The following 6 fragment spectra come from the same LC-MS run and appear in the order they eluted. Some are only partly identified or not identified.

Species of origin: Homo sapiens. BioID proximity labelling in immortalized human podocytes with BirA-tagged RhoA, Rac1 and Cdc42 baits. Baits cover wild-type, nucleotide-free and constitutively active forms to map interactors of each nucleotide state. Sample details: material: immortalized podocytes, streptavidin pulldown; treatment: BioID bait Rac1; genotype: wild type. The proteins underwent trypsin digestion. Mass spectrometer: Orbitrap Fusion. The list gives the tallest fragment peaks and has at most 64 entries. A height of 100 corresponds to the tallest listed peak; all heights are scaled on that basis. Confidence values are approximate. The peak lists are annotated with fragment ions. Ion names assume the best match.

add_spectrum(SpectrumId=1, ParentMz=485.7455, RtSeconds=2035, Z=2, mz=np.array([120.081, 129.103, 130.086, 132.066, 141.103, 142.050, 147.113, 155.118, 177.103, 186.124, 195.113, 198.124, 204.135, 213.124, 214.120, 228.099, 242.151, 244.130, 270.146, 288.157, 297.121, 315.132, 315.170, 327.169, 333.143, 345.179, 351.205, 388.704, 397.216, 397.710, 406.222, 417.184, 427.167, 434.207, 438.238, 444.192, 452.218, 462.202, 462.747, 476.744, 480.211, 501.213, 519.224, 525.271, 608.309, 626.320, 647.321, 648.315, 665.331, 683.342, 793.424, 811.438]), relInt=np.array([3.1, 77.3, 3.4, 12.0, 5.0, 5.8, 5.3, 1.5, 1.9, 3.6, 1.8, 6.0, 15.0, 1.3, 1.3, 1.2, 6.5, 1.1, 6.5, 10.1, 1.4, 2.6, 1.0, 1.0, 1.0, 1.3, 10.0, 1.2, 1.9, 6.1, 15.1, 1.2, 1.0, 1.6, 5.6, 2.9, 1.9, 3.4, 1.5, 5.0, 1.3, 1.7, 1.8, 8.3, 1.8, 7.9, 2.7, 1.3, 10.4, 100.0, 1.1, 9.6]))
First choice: no confident match

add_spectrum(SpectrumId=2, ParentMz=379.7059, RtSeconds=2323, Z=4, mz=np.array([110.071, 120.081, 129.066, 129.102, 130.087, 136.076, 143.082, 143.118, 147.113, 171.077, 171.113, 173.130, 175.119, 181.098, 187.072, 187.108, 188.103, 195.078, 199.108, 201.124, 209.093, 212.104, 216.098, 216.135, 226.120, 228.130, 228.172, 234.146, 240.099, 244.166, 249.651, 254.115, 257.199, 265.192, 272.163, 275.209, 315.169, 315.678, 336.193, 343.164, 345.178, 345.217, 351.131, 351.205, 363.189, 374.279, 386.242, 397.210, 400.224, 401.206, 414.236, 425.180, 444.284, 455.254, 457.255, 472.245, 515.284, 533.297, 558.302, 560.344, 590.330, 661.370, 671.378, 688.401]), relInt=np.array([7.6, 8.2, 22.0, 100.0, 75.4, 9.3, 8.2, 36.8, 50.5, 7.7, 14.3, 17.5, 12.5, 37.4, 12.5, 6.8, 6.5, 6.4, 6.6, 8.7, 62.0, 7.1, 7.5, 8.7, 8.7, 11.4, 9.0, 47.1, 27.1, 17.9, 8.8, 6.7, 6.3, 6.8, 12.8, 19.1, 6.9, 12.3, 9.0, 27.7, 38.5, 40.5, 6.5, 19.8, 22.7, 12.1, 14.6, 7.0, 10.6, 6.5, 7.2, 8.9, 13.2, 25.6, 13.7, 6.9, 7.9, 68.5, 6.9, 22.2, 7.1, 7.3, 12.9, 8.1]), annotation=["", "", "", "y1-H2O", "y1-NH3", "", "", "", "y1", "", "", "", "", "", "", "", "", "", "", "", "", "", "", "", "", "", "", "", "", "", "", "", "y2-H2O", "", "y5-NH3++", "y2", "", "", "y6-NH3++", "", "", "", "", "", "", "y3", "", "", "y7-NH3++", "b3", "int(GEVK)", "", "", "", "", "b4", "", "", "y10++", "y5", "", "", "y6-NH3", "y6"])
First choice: VK[Carboxymethyl]DAVEQQGEVKK (about even, 60%)

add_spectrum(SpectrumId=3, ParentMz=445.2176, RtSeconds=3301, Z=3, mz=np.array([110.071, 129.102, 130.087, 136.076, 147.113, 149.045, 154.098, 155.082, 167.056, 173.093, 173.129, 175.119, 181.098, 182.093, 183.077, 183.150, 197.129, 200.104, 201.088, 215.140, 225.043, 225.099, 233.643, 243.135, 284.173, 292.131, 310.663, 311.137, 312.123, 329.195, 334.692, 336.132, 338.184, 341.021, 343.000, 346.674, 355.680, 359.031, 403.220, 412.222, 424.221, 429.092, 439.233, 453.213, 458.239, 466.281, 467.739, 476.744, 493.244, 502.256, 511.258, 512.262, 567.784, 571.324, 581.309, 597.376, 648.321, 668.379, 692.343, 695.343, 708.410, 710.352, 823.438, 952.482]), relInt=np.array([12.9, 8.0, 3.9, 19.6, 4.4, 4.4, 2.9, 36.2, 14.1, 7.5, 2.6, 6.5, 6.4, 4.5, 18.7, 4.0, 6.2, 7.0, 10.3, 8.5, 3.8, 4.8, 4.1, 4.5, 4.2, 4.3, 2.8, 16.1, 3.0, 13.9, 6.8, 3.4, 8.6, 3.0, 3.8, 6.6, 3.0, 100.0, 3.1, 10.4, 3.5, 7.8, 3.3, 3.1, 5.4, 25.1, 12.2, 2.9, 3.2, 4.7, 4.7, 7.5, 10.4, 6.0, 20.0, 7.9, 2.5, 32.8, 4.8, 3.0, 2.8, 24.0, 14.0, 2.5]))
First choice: unassigned

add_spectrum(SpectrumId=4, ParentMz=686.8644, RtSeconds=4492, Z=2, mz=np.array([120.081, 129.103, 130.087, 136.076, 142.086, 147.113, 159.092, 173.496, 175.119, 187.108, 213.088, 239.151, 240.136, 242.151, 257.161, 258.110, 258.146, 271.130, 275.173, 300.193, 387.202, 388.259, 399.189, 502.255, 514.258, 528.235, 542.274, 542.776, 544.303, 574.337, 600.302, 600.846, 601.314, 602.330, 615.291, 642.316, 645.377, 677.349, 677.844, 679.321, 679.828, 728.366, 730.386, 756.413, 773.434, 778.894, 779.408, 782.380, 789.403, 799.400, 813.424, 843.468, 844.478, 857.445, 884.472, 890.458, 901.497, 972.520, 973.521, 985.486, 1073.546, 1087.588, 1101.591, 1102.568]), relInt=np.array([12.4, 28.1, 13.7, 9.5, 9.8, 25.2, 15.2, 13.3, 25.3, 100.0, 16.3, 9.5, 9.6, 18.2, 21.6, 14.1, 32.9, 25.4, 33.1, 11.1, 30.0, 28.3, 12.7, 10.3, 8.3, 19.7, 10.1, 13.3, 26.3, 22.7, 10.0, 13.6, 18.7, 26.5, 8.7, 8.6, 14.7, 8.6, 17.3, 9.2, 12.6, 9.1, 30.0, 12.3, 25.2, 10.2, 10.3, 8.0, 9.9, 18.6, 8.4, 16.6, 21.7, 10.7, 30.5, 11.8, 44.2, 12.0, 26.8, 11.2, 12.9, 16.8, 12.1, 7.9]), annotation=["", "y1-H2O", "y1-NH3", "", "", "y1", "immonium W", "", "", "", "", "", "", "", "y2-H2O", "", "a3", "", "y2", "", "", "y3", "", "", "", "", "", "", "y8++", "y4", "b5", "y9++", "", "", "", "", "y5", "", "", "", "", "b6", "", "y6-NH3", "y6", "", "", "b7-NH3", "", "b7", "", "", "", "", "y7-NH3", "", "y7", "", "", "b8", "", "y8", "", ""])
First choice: GDIK[Carboxymethyl]QQAWIQK (more likely than not, 75%)

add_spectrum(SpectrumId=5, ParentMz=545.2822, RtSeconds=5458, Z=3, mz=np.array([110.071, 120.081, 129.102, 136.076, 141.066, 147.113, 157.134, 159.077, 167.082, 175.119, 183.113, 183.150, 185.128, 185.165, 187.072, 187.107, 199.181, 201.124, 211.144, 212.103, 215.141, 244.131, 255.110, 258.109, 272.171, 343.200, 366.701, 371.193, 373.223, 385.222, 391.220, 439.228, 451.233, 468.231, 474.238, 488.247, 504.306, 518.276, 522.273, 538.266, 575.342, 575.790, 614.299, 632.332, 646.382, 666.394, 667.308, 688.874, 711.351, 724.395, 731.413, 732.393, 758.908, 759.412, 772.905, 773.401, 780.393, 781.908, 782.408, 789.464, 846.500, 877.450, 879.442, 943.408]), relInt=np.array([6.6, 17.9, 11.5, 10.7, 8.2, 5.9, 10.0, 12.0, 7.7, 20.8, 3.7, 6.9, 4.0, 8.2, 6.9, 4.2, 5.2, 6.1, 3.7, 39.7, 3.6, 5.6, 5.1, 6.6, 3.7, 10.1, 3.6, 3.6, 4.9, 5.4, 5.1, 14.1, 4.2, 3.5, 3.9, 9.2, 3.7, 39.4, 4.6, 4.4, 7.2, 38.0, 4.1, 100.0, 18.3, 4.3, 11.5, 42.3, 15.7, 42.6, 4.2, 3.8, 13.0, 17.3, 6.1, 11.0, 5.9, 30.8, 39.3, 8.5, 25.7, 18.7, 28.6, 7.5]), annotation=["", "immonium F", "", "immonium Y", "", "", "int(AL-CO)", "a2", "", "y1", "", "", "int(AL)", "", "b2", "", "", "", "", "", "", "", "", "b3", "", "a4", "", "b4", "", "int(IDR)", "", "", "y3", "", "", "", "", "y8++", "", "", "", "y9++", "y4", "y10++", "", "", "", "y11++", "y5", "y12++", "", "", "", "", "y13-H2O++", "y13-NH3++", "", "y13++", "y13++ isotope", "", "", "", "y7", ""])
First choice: AS[Formyl]ALIDRPAPYFER (highly likely, 85%)
Modified residues: formylation on S2; Taxon: Homo sapiens

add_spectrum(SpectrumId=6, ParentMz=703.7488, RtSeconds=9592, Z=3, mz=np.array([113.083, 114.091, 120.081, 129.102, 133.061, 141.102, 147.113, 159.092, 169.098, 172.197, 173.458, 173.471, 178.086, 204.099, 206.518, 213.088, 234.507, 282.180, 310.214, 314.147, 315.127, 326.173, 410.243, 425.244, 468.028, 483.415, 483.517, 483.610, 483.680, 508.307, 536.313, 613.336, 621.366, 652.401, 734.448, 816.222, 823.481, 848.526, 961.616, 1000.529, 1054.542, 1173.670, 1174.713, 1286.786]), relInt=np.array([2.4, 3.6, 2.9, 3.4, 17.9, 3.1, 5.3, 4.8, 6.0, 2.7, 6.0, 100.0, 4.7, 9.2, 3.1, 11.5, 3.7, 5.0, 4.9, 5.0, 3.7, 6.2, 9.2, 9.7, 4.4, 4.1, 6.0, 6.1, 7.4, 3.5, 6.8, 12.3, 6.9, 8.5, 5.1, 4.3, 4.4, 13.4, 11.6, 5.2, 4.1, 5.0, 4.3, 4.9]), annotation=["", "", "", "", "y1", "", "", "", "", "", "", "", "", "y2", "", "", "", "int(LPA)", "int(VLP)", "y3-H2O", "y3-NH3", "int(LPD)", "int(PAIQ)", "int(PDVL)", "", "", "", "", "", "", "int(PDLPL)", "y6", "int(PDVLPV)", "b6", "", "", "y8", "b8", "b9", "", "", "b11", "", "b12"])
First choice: KVPDVLPVLPDLPLPAIQAN (highly likely, 90%)
Modified residues: none; Taxon: Homo sapiens